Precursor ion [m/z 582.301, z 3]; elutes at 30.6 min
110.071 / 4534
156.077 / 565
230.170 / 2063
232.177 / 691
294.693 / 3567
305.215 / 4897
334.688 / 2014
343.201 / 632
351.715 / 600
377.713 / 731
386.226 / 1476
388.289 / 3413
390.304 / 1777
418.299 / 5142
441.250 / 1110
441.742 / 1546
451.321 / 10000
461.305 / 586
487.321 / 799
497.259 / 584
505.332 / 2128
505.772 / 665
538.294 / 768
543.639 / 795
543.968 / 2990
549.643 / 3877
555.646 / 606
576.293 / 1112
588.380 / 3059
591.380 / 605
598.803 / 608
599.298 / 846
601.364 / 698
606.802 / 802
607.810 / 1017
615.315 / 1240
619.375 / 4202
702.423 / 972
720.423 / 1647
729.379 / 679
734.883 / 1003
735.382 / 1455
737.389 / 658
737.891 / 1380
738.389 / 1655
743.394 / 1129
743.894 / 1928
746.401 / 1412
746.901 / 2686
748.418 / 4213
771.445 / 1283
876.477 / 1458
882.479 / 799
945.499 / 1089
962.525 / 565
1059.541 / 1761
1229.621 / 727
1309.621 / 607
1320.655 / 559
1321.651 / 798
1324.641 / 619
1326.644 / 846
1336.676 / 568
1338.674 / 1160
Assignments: y1 (451.321) | y2 (588.380) | y2(2+) (294.693) | y3 (702.423) | y3(2+) (351.715) | b1 (418.299) | b2 (505.332) | b3 (619.375) | b4 (748.418) | b5 (876.477) | y3-NH3(2+) (343.201) | y4-H3PO4 (771.445) | y4-H3PO4(2+) (386.226) | y8-H3PO4 (1229.621) | y8-H3PO4(2+) (615.315) | b2-H2O (487.321) | b3-H2O (601.364) | b6-H3PO4 (945.499) | b7-H3PO4 (1059.541) | b8-H3PO4(2+) (598.803) | a1 (390.304) | a3 (591.380) | a4 (720.423) | parent-H3PO4(3+) (549.643) | parent-H2O(3+) (576.293) | H immonium (110.071) | tag ion (305.215)
Top candidate: [TMTpro]-ISNEQS[Phospho]NHK[TMTpro], high
Mods: a TMTpro tag on the N-terminus, phosphorylation on S6 and a TMTpro tag on K9
Theoretical neutral mass: 1743.8802 Da
Explained intensity: 60%
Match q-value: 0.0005
Protein's organism: Plasmodium falciparum

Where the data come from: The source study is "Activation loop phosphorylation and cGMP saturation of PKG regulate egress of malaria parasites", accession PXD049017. The specimen is from Plasmodium falciparum 3D7. Recorded for this sample: strain: 3D7; material: schizonts; treatment: compound 2 for 2 h then washout for 15 min; extract: phosphopeptides (SMOAC TiO2 and Fe-NTA), high pH reversed-phase fraction; tmt mix: PKG-GFP control, pkg T695A and pkg T695E lines (rapamycin treated), 3 biological x 2 technical replicates; fraction: 4. Digestion was done with trypsin. Precursors were fragmented using HCD; instrument: Orbitrap Eclipse.